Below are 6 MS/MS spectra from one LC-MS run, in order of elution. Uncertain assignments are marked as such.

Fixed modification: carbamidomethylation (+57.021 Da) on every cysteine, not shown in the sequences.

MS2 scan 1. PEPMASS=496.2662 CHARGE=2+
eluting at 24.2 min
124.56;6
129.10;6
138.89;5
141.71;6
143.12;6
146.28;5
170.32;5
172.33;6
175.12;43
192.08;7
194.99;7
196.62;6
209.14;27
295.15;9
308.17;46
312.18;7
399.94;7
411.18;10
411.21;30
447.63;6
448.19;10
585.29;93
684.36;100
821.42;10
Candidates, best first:
* VAHVCLHR - 0.99
Calculated mass: 990.5182 Da
Bonds covered: 5 of 7
Peak labels:
* 143.12 = a2
* 175.12 = y1
* 295.15 = y2-NH3
* 308.17 = b3
* 312.18 = y2
* 411.18 = internal CLH
* 411.21 = y6^2
* 585.29 = y4
* 684.36 = y5
* 821.42 = y6

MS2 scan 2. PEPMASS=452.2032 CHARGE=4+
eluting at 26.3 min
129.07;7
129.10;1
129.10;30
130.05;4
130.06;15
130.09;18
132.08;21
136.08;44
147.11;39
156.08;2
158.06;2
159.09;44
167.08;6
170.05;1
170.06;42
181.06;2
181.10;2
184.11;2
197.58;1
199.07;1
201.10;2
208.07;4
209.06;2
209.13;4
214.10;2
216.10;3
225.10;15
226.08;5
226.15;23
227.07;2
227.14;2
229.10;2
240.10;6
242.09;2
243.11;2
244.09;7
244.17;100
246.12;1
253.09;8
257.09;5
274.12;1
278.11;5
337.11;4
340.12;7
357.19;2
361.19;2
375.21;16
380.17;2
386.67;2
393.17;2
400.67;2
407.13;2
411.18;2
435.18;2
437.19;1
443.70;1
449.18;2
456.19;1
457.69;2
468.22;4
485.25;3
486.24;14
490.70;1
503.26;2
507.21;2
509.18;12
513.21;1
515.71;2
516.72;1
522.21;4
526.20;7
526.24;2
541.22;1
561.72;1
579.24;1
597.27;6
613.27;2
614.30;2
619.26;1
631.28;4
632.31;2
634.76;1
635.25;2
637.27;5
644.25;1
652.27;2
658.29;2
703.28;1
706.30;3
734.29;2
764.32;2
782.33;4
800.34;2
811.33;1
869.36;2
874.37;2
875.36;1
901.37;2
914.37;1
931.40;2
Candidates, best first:
* WSHDKYNENEQMPK - 0.99
Calculated mass: 1804.7839 Da
Bonds covered: 9 of 13
Peak labels:
* 129.10 = y1-H2O
* 130.09 = y1-NH3
* 136.08 = Imm-Y
* 147.11 = y1
* 159.09 = Imm-W
* 201.10 = internal MP-CO
* 216.10 = internal NE-CO
* 225.10 = internal SH
* 226.08 = internal NE-H2O
* 226.15 = y2-H2O
* 227.14 = y2-NH3
* 229.10 = internal MP
* 244.09 = internal NE
* 244.17 = y2
* 246.12 = a2
* 253.09 = internal HD
* 274.12 = b2
* 278.11 = internal YN
* 340.12 = internal SHD
* 357.19 = y3-H2O
* 375.21 = y3
* 393.17 = b3-H2O
* 400.67 = b6-NH3^2
* 411.18 = b3
* 435.18 = b10^3
* 457.69 = b7-NH3^2
* 468.22 = internal SHDK
* 485.25 = y4-H2O
* 486.24 = y4-NH3
* 503.26 = y4
* 522.21 = b8-NH3^2
* 526.20 = b4
* 579.24 = b9-NH3^2
* 614.30 = y5-H2O
* 632.31 = y5
* 637.27 = b5-NH3
* 652.27 = b10^2
* 800.34 = b6-NH3
* 914.37 = b7-NH3
* 931.40 = b7

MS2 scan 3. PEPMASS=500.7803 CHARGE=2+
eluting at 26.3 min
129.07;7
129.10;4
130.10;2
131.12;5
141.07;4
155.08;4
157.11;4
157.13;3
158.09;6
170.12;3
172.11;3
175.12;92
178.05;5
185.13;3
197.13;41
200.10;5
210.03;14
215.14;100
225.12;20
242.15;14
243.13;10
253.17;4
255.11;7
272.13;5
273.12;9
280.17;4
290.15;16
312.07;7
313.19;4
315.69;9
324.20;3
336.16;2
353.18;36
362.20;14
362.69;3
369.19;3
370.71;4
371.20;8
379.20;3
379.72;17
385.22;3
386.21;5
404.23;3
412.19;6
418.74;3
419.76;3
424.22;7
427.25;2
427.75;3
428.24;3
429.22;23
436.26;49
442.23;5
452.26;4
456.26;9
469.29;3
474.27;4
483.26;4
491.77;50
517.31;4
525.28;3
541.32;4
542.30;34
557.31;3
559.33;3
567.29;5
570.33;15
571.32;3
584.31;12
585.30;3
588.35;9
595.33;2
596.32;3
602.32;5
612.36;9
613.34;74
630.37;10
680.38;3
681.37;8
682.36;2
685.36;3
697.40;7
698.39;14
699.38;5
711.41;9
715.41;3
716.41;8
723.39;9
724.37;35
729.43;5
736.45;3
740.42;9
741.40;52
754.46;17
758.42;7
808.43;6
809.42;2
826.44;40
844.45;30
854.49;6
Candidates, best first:
* ELQALRDR - 0.99
Calculated mass: 999.5461 Da
Bonds covered: 6 of 7
Protein's organism: Homo sapiens
Peak labels:
* 157.11 = y1-H2O
* 157.13 = internal AL-CO
* 158.09 = y1-NH3
* 172.11 = internal QA-CO
* 175.12 = y1
* 185.13 = internal AL
* 200.10 = internal QA
* 215.14 = a2
* 225.12 = b2-H2O
* 242.15 = internal LQ
* 243.13 = b2
* 272.13 = y2-H2O
* 273.12 = y2-NH3
* 280.17 = y4^2
* 290.15 = y2
* 313.19 = internal LQA
* 315.69 = y5^2
* 353.18 = b3-H2O
* 370.71 = y6-H2O^2
* 379.72 = y6^2
* 385.22 = internal LRD
* 424.22 = b4-H2O
* 427.25 = y7-H2O^2
* 427.75 = y7-NH3^2
* 428.24 = y3-H2O
* 429.22 = y3-NH3
* 436.26 = y7^2
* 442.23 = b4
* 456.26 = internal ALRD
* 469.29 = internal QALR
* 491.77 = p-H2O^2
* 541.32 = y4-H2O
* 542.30 = y4-NH3
* 559.33 = y4
* 612.36 = y5-H2O
* 613.34 = y5-NH3
* 630.37 = y5
* 711.41 = b6
* 740.42 = y6-H2O
* 741.40 = y6-NH3
* 758.42 = y6
* 808.43 = b7-H2O
* 809.42 = b7-NH3
* 826.44 = b7
* 854.49 = y7-NH3

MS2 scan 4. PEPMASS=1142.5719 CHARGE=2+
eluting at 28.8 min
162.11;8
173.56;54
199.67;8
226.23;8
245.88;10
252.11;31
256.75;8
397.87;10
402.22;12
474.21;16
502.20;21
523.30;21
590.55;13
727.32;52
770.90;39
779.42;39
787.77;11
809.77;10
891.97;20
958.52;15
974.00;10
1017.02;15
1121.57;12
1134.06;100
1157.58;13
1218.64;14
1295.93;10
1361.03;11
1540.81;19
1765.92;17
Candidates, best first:
* HNSYPQPPQPYPAQRPPGPR - 0.60
* none of these - 0.40
Peak labels:
* 252.11 = b2
* 474.21 = a4
* 502.20 = b4
* 523.30 = y5
* 727.32 = b6
* 770.90 = y14-NH3^2
* 779.42 = y14^2
* 891.97 = y16^2
* 958.52 = y9-NH3
* 1017.02 = y18^2
* 1121.57 = y10-NH3
* 1134.06 = p-NH3^2
* 1218.64 = y11-NH3
* 1540.81 = y14-NH3
* 1765.92 = y16-NH3

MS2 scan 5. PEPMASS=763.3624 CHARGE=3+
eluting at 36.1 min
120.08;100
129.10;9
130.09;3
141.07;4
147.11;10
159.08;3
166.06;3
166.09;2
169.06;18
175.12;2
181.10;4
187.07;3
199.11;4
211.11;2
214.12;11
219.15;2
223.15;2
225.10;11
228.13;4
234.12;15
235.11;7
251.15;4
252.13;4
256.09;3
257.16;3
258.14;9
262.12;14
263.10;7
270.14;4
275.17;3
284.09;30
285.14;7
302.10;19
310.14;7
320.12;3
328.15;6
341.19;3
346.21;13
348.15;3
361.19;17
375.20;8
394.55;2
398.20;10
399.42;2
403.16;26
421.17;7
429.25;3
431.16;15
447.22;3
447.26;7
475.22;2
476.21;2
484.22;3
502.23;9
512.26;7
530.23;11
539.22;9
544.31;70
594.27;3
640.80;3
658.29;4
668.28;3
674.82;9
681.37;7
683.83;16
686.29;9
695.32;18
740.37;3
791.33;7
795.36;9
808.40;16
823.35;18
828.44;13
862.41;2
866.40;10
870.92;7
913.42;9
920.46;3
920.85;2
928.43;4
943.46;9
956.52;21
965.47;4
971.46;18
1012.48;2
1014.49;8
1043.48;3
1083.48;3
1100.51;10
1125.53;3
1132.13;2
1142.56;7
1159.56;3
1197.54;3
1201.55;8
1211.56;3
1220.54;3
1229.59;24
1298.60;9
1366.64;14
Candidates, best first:
* EGDFVNFIHSQADFHPTAQK - 0.99
Calculated mass: 2287.0658 Da
Bonds covered: 17 of 19
Peak labels:
* 120.08 = Imm-F
* 129.10 = y1-H2O
* 130.09 = y1-NH3
* 147.11 = y1
* 159.08 = a2
* 169.06 = b2-H2O
* 181.10 = internal PT-H2O
* 187.07 = b2
* 199.11 = internal PT
* 214.12 = internal VN
* 223.15 = internal IH-CO
* 225.10 = internal HS
* 234.12 = internal NF-CO
* 235.11 = internal DF-CO
* 251.15 = internal IH
* 252.13 = internal PTA-H2O
* 257.16 = y2-H2O
* 258.14 = y2-NH3
* 262.12 = internal NF
* 263.10 = internal DF
* 270.14 = internal PTA
* 275.17 = y2
* 284.09 = b3-H2O
* 285.14 = internal FH
* 302.10 = b3
* 320.12 = internal GDF
* 341.19 = y6^2
* 346.21 = y3
* 361.19 = internal FVN
* 375.20 = internal NFI
* 398.20 = internal PTAQ
* 429.25 = y4-H2O
* 431.16 = b4-H2O
* 447.26 = y4
* 476.21 = internal DFVN
* 512.26 = internal NFIH
* 530.23 = b5-H2O
* 544.31 = y5
* 674.82 = y12-H2O^2
* 681.37 = y6
* 683.83 = y12^2
* 740.37 = y13^2
* 791.33 = b7-H2O
* 795.36 = b14-H2O^2
* 828.44 = y7
* 862.41 = y15-NH3^2
* 870.92 = y15^2
* 920.46 = y16^2
* 943.46 = y8
* 1014.49 = y9
* 1125.53 = y10-NH3
* 1142.56 = y10
* 1229.59 = y11
* 1366.64 = y12

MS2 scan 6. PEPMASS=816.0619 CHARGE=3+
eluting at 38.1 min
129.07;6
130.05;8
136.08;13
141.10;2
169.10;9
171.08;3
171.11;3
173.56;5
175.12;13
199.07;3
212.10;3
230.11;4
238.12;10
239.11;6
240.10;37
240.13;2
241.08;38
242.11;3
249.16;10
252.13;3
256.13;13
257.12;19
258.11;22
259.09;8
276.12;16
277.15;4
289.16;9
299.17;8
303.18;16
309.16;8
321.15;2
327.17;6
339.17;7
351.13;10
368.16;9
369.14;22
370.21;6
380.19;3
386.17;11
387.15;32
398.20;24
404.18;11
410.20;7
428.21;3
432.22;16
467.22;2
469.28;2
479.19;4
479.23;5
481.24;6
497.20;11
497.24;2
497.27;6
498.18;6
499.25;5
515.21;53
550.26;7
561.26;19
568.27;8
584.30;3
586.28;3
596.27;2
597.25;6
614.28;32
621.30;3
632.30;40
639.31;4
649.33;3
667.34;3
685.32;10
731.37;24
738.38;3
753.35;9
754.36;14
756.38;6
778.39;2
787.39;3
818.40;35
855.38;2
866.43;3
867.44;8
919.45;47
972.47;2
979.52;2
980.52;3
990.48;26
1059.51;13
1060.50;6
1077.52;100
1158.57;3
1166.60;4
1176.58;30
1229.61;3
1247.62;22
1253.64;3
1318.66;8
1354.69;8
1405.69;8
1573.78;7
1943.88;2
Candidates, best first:
* (+42.01)-SEQQVASTPASAAVSATSVAEEQR - 0.99
Calculated mass: 2445.1619 Da
Bonds covered: 21 of 23
Peak labels:
* 130.05 = b1
* 141.10 = internal PA-CO
* 169.10 = internal PA
* 171.11 = internal VA
* 175.12 = y1
* 212.10 = internal ASA-H2O
* 230.11 = internal ASA
* 238.12 = internal PAS-H2O
* 240.10 = internal EQ-H2O
* 241.08 = b2-H2O
* 256.13 = internal PAS
* 257.12 = internal QQ
* 258.11 = internal EQ
* 259.09 = b2
* 299.17 = internal QVA
* 303.18 = y2
* 327.17 = internal PASA
* 368.16 = internal EQQ-H2O
* 369.14 = b3-H2O
* 386.17 = internal EQQ
* 387.15 = b3
* 398.20 = internal PASAA
* 432.22 = y3
* 497.20 = b4-H2O
* 497.27 = internal PASAAV
* 498.18 = b4-NH3
* 515.21 = b4
* 561.26 = y4
* 586.28 = a5
* 596.27 = b5-H2O
* 597.25 = b5-NH3
* 614.28 = b5
* 632.30 = y5
* 685.32 = b6
* 731.37 = y6
* 778.39 = y16-H2O^2
* 787.39 = y16^2
* 818.40 = y7
* 855.38 = b8-H2O
* 919.45 = y8
* 972.47 = y9-H2O
* 990.48 = y9
* 1059.51 = y10-H2O
* 1077.52 = y10
* 1158.57 = y11-H2O
* 1176.58 = y11
* 1229.61 = y12-H2O
* 1247.62 = y12
* 1318.66 = y13
* 1405.69 = y14
* 1573.78 = y16

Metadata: The peptides come from proteins digested with trypsin. These spectra were measured on Orbitrap Fusion.